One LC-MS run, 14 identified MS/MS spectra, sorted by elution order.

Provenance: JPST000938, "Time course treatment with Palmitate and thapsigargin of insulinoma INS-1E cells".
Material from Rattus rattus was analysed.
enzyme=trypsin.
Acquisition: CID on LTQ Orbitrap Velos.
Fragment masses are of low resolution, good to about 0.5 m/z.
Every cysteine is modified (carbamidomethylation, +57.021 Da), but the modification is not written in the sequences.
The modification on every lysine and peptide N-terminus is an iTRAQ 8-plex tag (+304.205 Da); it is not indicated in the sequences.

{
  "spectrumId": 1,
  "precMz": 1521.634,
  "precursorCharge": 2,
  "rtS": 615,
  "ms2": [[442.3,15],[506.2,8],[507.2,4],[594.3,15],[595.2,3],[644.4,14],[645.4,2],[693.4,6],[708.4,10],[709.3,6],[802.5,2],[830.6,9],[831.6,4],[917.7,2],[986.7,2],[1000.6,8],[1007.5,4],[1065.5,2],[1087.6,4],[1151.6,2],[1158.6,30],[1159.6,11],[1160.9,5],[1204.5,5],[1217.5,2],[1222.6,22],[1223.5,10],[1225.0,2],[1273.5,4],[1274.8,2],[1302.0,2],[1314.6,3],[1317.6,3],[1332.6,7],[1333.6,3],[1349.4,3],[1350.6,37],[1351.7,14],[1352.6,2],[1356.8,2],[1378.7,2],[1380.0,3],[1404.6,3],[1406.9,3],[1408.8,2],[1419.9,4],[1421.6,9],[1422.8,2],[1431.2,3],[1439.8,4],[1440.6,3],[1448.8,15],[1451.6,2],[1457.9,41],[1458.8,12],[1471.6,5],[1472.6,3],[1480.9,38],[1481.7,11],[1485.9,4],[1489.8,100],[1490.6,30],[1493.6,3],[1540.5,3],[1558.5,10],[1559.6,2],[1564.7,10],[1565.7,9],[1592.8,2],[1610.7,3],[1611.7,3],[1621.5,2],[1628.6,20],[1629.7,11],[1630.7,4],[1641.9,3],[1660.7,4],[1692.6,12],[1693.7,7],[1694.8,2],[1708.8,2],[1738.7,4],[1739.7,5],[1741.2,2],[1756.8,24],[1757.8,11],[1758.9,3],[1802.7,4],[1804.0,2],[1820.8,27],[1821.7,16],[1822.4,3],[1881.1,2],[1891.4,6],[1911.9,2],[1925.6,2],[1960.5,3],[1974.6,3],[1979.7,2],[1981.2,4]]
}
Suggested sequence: SSDVHSSGSSDAHM[+15.9949]DASGPSDSDM[+15.9949]PSR
Conf.: 90%
Not ruled out: none
Interpreted peaks:
y4 506.2
y6 708.4
y9 1007.5
y11 1151.6
y12 1222.6
y16 1692.6
y24++ 1225.0
b3 594.3
b4 693.4
b5 830.6
b11 1350.6
b12 1421.6
b15 1820.8
y12-H2O 1204.5
b10-H2O 1217.5
b11-H2O 1332.6
b15-H2O 1802.7
b3 13C 595.2
y6 13C 709.3
b5 13C 831.6
y12 13C 1223.5
b11-H2O 13C 1333.6
b11 13C 1351.7
b12 13C 1422.8
y16 13C 1693.7
b15 13C 1821.7

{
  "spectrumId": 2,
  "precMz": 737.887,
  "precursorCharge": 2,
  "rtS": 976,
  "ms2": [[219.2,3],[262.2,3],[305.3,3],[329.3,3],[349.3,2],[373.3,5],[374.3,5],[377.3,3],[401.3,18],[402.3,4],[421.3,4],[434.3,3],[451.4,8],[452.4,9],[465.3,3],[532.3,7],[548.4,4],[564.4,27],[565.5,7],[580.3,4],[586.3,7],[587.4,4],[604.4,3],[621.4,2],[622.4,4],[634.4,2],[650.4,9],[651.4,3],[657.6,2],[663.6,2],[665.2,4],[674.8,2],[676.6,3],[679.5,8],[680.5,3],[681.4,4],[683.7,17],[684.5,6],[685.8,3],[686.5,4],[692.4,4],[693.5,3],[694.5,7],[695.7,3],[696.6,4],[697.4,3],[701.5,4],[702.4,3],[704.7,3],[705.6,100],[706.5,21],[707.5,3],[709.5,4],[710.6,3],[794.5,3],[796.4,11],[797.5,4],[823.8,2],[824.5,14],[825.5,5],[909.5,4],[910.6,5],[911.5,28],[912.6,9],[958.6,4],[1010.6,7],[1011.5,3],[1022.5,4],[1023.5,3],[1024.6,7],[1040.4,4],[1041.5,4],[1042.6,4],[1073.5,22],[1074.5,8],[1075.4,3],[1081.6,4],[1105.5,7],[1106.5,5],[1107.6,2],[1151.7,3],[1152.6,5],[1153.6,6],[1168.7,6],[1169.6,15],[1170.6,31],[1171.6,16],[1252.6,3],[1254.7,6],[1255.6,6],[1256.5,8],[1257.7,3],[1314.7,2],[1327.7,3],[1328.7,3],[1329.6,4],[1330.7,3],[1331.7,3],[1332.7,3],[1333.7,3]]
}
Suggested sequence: CSEDDLK
Conf.: 90%
Not ruled out: none
Interpreted peaks:
y1 451.4
y2 564.4
y3 679.5
y4 794.5
y6 1010.6
b1 465.3
b3 681.4
b4 796.4
b5 911.5
b6 1024.6
y1-NH3 434.3
y2 13C 565.5
y3 13C 680.5
b4 13C 797.5
b5 13C 912.6
y6 13C 1011.5

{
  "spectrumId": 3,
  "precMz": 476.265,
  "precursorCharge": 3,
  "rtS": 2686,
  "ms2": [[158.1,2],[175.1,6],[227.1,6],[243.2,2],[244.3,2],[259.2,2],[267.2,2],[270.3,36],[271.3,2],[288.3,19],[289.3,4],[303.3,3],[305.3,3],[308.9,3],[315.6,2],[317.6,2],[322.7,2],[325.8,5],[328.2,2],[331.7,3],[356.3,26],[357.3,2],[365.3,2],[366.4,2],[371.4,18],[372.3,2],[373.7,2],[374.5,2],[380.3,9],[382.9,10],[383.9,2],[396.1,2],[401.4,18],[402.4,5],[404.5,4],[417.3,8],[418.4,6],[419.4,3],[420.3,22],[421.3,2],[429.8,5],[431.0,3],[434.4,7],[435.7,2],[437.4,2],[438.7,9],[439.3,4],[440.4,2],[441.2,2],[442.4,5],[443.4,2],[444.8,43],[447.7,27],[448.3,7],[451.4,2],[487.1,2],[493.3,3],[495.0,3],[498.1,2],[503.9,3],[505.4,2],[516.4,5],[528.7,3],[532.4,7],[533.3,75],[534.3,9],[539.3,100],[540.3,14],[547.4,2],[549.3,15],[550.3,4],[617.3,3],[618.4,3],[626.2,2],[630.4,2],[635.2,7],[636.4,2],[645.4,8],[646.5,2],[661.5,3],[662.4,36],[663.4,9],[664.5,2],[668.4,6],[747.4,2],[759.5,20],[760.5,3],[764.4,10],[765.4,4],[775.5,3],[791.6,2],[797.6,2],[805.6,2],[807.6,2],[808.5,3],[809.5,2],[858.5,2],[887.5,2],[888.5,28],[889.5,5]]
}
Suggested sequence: DLPEEPAPVR
Conf.: 98%
Not ruled out: none
Interpreted peaks:
y1 175.1
y3 371.4
y4 442.4
y5 539.3
y5++ 270.3
y6 668.4
y8++ 447.7
b1 420.3
b2 533.3
b4 759.5
b4++ 380.3
b5 888.5
b5++ 444.8
a2 505.4
y3 13C 372.3
b1 13C 421.3
y4 13C 443.4
b2 13C 534.3
y5 13C 540.3
b4 13C 760.5
b5 13C 889.5

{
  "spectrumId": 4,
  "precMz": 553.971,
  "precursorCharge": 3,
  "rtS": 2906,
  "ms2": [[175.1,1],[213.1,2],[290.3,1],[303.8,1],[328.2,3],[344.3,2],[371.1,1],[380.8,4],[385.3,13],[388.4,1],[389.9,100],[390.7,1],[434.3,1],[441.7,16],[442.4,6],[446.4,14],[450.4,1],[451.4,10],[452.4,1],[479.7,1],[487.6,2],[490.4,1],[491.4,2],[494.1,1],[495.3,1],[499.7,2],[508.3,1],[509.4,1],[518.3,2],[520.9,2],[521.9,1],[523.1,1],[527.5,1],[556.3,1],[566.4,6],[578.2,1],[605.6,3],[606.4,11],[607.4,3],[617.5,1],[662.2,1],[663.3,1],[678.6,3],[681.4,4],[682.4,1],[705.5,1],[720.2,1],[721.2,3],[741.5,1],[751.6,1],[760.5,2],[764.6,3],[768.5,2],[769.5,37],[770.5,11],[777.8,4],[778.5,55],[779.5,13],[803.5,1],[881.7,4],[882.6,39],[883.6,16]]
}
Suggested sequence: TEAYLPDDK
Conf.: 99%
Not ruled out: none
Interpreted peaks:
y1 451.4
y2 566.4
y3 681.4
y4 778.5
y4++ 389.9
y5++ 446.4
b3 606.4
b4 769.5
b4++ 385.3
b5 882.6
b5++ 441.7
b8++ 605.6
y4-H2O++ 380.8
y1 13C 452.4
b3 13C 607.4
y3 13C 682.4
b4 13C 770.5
y4 13C 779.5
b5 13C 883.6

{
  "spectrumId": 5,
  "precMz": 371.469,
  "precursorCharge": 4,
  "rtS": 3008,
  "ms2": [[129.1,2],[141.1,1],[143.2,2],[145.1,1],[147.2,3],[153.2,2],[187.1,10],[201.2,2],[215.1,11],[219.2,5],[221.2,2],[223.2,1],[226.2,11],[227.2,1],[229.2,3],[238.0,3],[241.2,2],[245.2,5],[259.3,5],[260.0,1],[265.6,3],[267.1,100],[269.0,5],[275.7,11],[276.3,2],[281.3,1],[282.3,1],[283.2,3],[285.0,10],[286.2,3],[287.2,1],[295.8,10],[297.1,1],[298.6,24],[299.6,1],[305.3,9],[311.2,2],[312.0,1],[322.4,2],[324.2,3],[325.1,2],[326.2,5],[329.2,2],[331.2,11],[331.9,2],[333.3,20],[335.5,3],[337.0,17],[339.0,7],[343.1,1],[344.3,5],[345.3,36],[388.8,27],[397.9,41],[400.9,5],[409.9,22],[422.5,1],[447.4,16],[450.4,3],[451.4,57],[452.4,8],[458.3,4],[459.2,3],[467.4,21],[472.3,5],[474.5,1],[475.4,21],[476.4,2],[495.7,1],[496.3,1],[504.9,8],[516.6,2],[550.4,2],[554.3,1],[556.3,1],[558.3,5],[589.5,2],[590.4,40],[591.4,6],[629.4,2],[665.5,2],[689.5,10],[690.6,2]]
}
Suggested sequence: GLDVEDVK
Conf.: 99%
Not ruled out: none
Interpreted peaks:
y1 451.4
y1++ 226.2
y2 550.4
y2++ 275.7
y3 665.5
y3++ 333.3
y4++ 397.9
y6++ 504.9
b2 475.4
b3 590.4
b4 689.5
b4++ 345.3
b5++ 409.9
b6++ 467.4
y4-H2O++ 388.8
y5++ or a2 447.4
y1 13C 452.4
b2 13C 476.4
b3 13C 591.4
b4 13C 690.6

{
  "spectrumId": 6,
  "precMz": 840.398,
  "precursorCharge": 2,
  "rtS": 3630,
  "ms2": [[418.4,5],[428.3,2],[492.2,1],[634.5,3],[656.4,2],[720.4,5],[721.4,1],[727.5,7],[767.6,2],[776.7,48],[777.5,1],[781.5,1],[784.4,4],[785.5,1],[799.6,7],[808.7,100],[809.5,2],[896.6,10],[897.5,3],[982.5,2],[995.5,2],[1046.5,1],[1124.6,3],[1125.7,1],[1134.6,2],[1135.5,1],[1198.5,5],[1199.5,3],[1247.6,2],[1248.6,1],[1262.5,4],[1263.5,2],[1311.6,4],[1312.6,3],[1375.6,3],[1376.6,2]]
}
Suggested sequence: LSEFDVEM[+15.9949]SM[+15.9949]R
Conf.: 90%
Not ruled out: none
Interpreted peaks:
y6 784.4
y10 1262.5
b1 418.4
b3 634.5
b4 781.5
b5 896.6
b7 1124.6
y6 13C 785.5
b5 13C 897.5
b7 13C 1125.7
y10 13C 1263.5

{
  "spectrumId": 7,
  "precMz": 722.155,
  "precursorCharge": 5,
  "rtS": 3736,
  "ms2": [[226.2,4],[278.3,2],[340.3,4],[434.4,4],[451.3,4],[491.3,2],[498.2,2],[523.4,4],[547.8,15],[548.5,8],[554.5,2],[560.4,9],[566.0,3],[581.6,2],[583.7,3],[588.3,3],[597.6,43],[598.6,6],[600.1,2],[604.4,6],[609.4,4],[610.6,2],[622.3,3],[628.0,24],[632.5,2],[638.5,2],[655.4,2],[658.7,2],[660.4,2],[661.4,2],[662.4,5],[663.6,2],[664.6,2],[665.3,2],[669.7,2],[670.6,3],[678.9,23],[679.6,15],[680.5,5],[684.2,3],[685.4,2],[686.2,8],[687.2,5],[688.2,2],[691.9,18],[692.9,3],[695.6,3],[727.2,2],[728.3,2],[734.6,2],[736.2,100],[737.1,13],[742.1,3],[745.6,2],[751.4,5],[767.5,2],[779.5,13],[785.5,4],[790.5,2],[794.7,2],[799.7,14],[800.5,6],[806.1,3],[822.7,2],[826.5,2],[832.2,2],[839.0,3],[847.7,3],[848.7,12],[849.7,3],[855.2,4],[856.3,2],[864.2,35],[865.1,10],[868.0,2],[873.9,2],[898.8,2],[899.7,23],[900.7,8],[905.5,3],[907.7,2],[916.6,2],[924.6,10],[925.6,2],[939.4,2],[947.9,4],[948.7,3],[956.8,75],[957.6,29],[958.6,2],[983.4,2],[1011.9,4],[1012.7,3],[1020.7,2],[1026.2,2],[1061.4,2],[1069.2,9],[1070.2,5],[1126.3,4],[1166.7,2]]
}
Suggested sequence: ELDKVYNPQNAEDDM[+15.9949]IEM[+15.9949]EEERLR
Conf.: 99%
Not ruled out: none
Interpreted peaks:
y13++ 864.2
y14++ 899.7
y15++ 956.8
y17++ 1069.2
b1 434.4
b3 662.4
b4++ 547.8
b5++ 597.6
b6++ 678.9
b7++ 736.2
b9++ 848.7
y12++ or y19-H2O+++ 799.7
b3 13C 663.6

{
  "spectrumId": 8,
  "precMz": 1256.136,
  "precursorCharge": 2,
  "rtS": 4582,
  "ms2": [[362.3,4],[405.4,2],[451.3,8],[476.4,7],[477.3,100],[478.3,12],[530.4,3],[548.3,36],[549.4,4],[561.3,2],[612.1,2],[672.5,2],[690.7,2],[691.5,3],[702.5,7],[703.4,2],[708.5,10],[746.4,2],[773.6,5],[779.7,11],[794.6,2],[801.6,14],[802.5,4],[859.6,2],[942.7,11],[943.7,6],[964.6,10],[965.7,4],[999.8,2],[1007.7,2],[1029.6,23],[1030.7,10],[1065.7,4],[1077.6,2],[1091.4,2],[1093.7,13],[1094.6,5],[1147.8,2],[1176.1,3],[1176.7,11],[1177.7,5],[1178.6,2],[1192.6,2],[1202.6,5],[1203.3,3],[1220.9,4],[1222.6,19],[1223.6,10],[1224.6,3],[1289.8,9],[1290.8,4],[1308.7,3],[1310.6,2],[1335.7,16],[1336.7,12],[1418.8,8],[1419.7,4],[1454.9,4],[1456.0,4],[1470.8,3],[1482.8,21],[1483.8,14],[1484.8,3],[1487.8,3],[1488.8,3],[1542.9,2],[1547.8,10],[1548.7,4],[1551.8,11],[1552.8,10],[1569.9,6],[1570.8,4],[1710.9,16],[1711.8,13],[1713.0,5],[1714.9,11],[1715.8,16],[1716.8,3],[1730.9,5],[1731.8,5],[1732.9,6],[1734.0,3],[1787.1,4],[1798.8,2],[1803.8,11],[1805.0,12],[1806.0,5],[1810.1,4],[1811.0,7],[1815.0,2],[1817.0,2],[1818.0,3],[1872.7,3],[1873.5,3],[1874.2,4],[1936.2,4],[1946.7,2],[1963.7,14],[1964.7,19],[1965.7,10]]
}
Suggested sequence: GDPQVYEELFSYACPK
Conf.: 99%
Not ruled out: none
Interpreted peaks:
y1 451.3
y2 548.3
y3 708.5
y4 779.7
y5 942.7
y6 1029.6
y7 1176.7
y8 1289.8
y9 1418.8
y10 1547.8
y11 1710.9
b1 362.3
b2 477.3
b4 702.5
b5 801.6
b6 964.6
b7 1093.7
b8 1222.6
b9 1335.7
b10 1482.8
b11 1569.9
b13 1803.8
b14 1963.7
y2-H2O 530.4
y3-NH3 691.5
b11-H2O 1551.8
b12-H2O 1714.9
b12-NH3 1715.8
a5 773.6
a7 1065.7
a10 1454.9
b2 13C 478.3
y2 13C 549.4
b4 13C 703.4
b5 13C 802.5
y5 13C 943.7
b6 13C 965.7
y6 13C 1030.7
b7 13C 1094.6
y7 13C 1177.7
b8 13C 1223.6
y8 13C 1290.8
b9 13C 1336.7
y9 13C 1419.7
b10 13C 1483.8
y10 13C 1548.7
b11 13C 1570.8
y11 13C 1711.8
b12-NH3 13C 1716.8
b13 13C 1805.0
b14 13C 1964.7

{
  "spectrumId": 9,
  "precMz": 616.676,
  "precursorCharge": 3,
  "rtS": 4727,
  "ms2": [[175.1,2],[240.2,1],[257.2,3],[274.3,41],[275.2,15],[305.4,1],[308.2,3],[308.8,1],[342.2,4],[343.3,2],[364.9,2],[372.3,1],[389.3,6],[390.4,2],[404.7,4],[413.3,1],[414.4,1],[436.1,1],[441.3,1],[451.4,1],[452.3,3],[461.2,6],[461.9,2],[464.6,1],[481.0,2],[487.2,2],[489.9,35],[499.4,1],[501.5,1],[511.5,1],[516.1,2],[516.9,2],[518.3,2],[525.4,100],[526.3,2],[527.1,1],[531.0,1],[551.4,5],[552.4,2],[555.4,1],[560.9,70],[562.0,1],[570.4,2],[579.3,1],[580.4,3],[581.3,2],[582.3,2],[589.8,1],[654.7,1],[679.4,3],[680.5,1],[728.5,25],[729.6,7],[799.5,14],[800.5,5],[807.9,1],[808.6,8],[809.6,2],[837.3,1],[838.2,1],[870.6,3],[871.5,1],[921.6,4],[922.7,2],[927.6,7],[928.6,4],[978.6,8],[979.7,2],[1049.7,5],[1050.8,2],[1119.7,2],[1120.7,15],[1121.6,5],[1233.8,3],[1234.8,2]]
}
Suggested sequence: FVQELGAALPEDVR
Conf.: 99%
Not ruled out: none
Interpreted peaks:
y2 274.3
y3 389.3
y5++ 308.2
y6 728.5
y7 799.5
y8 870.6
y9 927.6
b1 452.3
b2 551.4
b3 679.4
b4 808.6
b5 921.6
b6 978.6
b6++ 489.9
b7 1049.7
b7++ 525.4
b8 1120.7
b8++ 560.9
b9 1233.8
y2-NH3 257.2
b2 13C 552.4
b3 13C 680.5
y6 13C 729.6
y7 13C 800.5
b4 13C 809.6
y8 13C 871.5
b5 13C 922.7
y9 13C 928.6
b6 13C 979.7
b7 13C 1050.8
b8 13C 1121.6
b9 13C 1234.8

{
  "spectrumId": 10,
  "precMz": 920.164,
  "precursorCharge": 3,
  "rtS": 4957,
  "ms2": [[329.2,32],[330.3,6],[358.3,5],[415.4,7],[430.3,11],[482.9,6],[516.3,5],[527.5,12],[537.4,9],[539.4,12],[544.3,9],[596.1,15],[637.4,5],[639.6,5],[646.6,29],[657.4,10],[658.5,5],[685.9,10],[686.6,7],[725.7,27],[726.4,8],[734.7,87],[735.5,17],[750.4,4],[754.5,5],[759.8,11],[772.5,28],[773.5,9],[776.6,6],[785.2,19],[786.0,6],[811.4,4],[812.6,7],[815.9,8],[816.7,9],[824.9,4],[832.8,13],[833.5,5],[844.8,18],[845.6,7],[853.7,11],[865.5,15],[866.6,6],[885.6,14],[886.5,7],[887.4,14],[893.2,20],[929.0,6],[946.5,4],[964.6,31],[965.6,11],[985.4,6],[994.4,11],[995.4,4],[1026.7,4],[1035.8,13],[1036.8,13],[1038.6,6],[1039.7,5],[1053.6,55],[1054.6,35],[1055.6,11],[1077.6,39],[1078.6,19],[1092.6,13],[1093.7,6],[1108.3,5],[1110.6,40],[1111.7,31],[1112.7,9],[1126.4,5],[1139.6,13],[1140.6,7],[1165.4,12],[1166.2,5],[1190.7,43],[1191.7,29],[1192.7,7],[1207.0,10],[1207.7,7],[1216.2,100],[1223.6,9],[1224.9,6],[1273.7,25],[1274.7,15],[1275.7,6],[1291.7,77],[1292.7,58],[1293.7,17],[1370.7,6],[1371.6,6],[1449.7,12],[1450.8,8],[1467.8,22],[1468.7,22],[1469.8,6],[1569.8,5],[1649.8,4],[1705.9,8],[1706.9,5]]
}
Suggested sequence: AM[+15.9949]NLDVLLTPM[+15.9949]LGPALDLNTPGR
Conf.: 99%
Not ruled out: none
Interpreted peaks:
y3 329.2
y4 430.3
y5 544.3
y6 657.4
y7 772.5
y8 885.6
y10 1053.6
y10++ 527.5
y11 1110.6
y12 1223.6
y13 1370.7
y13++ 685.9
y14 1467.8
y14++ 734.7
y15++ 785.2
b3 637.4
b4 750.4
b5 865.5
b6 964.6
b7 1077.6
b7++ 539.4
b8 1190.7
b9 1291.7
b9++ 646.6
b12++ 824.9
b13 1705.9
b13++ 853.7
b16++ 994.4
b18++ 1108.3
b19++ 1165.4
y11-H2O 1092.6
b6-H2O 946.5
b9-H2O 1273.7
b14-H2O++ 893.2
y6 13C 658.5
y7 13C 773.5
b5 13C 866.6
y8 13C 886.5
b6 13C 965.6
y10 13C 1054.6
b7 13C 1078.6
y11-H2O 13C 1093.7
y11 13C 1111.7
b8 13C 1191.7
y13 13C 1371.6
y14 13C 1468.7
b13 13C 1706.9

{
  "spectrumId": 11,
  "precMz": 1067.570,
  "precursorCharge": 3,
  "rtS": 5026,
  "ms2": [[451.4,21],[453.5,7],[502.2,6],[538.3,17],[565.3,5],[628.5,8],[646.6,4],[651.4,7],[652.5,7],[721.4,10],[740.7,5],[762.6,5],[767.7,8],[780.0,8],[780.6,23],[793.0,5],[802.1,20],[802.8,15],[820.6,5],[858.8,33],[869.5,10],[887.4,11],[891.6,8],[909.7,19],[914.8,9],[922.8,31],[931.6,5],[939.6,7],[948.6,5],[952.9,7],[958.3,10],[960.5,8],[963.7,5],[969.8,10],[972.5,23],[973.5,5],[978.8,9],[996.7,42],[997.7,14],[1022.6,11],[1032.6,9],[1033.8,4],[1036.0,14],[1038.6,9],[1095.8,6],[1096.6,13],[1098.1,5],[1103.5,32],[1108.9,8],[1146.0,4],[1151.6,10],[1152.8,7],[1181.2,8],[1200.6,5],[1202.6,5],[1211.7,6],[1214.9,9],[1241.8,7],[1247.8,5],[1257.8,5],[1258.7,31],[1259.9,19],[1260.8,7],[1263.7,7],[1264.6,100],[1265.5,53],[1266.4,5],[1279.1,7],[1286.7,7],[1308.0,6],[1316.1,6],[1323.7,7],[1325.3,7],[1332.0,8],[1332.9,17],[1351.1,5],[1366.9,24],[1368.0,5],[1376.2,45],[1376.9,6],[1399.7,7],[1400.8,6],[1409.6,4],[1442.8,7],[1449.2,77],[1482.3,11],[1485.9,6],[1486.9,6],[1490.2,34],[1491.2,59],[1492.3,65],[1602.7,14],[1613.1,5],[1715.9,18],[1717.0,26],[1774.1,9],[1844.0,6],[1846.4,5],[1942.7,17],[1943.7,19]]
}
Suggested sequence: M[+15.9949]EAQGNAELPQLLGAVYVSEELSK
Conf.: 99%
Not ruled out: none
Interpreted peaks:
y1 451.4
y2 538.3
y3 651.4
y4 780.6
y5 909.7
y6 996.7
y7 1095.8
y8 1258.7
y11 1485.9
b7 1022.6
b8 1151.6
b9 1264.6
b12 1602.7
b12++ 802.1
b13 1715.9
b13++ 858.8
b14++ 887.4
b15 1844.0
b15++ 922.8
b18++ 1103.5
y5-H2O 891.6
y8-NH3 1241.8
b12-H2O++ 793.0
y6 13C 997.7
y8 13C 1259.9
b9 13C 1265.5
y11 13C 1486.9

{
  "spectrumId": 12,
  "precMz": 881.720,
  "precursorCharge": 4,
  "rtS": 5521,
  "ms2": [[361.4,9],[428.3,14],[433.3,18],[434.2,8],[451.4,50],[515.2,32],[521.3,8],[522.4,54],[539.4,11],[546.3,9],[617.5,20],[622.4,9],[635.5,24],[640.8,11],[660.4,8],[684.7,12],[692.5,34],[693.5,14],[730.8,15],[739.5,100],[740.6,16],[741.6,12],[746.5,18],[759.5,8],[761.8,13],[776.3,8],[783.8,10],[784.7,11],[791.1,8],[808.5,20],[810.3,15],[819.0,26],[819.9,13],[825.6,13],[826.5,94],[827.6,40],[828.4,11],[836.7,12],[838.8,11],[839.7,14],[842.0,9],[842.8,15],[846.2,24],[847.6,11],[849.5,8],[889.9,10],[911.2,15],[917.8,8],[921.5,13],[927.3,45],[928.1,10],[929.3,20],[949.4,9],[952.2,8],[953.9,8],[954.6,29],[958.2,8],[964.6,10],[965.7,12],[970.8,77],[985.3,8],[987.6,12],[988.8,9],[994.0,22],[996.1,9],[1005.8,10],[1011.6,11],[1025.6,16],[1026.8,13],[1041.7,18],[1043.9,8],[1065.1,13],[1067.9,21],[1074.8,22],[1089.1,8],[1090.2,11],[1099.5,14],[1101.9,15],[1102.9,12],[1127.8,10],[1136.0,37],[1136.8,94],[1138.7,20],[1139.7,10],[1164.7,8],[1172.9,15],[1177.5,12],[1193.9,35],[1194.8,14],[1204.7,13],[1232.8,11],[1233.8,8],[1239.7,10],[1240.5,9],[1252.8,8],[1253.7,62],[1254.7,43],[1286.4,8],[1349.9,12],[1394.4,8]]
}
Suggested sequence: SM[+15.9949]TVSPSQDPSFSGLNQLFLIDFGLAK
Conf.: 99%
Not ruled out: none
Interpreted peaks:
y1 451.4
y2 522.4
y3 635.5
y4 692.5
y5 839.7
y6 954.6
y7 1067.9
y14++ 927.3
y15++ 970.8
y18++ 1136.0
y19++ 1193.9
y22++ 1349.9
b2 539.4
b4 739.5
b5 826.5
b8 1138.7
b9 1253.7
b13++ 836.7
b15++ 921.5
b19++ 1172.9
y3-H2O 617.5
b2-H2O 521.3
b3-H2O 622.4
b5-H2O 808.5
b18-H2O++ 1090.2
y4 13C 693.5
b4 13C 740.6
b5 13C 827.6
b8 13C 1139.7
b9 13C 1254.7

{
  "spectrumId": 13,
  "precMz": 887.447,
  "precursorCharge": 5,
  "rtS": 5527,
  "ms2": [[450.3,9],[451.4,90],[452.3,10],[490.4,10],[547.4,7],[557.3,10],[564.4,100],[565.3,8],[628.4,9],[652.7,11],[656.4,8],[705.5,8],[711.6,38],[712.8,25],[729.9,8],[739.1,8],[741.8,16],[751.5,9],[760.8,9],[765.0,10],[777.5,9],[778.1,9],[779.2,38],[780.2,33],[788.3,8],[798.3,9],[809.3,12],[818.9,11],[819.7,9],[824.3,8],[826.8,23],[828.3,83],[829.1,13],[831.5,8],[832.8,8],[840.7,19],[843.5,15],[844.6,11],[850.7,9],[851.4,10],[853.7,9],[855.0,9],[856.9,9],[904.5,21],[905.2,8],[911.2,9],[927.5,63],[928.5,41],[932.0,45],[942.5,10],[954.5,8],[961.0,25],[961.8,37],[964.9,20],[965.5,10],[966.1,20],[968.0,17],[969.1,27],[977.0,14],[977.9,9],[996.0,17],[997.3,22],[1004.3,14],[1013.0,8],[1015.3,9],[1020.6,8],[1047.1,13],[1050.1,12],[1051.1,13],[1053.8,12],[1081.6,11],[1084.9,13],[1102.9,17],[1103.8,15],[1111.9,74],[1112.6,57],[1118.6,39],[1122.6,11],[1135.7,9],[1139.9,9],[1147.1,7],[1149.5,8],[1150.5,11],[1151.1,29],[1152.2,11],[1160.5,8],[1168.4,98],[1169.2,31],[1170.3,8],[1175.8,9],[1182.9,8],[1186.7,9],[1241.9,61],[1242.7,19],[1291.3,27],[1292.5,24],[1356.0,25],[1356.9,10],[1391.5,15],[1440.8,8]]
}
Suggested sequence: ATPPQIVNGDHYCGDYELFVEAVEQNTLQEFLK
Conf.: 99%
Not ruled out: none
Interpreted peaks:
y1 451.4
y2 564.4
y3 711.6
y4 840.7
y6 1081.6
b15++ 965.5
b16++ 1047.1
b17++ 1111.9
b18++ 1168.4
b19++ 1241.9
b20++ 1291.3
b23++ 1440.8
y2-NH3 547.4
y7 or b9 1182.9
y1 13C 452.3
y2 13C 565.3

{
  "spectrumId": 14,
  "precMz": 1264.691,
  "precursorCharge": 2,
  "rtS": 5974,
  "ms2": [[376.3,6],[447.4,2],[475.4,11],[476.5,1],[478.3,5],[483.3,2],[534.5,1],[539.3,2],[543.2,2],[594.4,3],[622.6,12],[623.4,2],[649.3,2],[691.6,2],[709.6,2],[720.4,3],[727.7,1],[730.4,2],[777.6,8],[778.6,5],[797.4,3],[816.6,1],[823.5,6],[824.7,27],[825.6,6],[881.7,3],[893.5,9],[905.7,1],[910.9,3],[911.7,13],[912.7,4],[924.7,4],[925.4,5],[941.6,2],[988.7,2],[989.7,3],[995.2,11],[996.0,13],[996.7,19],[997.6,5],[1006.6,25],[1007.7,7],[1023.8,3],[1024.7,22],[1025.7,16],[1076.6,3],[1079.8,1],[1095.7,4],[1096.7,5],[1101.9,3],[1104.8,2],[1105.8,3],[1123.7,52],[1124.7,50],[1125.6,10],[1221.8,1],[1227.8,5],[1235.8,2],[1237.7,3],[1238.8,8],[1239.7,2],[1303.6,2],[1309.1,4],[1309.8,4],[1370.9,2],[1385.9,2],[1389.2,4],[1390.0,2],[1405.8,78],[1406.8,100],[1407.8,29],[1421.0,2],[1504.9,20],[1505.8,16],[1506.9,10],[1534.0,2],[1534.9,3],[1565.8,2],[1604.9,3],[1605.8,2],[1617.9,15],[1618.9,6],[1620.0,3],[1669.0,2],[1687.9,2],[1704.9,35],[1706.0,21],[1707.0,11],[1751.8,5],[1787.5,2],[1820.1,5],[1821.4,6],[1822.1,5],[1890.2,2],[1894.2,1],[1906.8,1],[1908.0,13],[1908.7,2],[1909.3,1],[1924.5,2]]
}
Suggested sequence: AVFSDSLVPALEAFGLEGVFR
Conf.: 99%
Not ruled out: none
Interpreted peaks:
y4 478.3
y6 720.4
y7 777.6
y8 924.7
y10 1124.7
y11 1237.7
y13 1405.8
y14 1504.9
y15 1617.9
y16 1704.9
y17 1820.1
y17++ 910.9
b1 376.3
b2 475.4
b3 622.6
b4 709.6
b5 824.7
b6 911.7
b7 1024.7
b8 1123.7
b13 1604.9
b6-H2O 893.5
b7-H2O 1006.6
b8-H2O 1105.8
a3 594.4
a7 996.7
a8 1095.7
b2 13C 476.5
b3 13C 623.4
y7 13C 778.6
b5 13C 825.6
b6 13C 912.7
b7-H2O 13C 1007.7
b7 13C 1025.7
y10 13C 1125.6
y14 13C 1505.8
b13 13C 1605.8
y15 13C 1618.9
y16 13C 1706.0